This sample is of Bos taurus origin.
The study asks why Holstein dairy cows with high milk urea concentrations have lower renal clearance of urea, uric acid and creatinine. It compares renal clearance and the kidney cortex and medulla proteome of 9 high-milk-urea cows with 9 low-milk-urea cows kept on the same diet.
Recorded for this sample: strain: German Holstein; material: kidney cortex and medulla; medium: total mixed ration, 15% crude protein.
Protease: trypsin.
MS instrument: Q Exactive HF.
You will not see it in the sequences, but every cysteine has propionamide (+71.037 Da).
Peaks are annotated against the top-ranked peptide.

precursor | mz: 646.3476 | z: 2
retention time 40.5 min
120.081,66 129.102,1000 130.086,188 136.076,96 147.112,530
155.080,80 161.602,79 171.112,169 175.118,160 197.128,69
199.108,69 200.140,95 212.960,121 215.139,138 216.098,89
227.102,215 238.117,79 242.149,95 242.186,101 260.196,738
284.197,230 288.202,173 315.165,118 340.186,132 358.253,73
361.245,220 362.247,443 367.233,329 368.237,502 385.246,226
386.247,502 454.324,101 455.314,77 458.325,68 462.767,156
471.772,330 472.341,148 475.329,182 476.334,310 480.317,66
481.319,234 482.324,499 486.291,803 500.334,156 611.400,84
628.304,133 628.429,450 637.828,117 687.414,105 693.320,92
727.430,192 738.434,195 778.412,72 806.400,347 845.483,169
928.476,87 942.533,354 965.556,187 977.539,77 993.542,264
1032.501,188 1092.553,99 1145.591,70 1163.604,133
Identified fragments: no ion series assigned
Ranked matches: no peptide assigned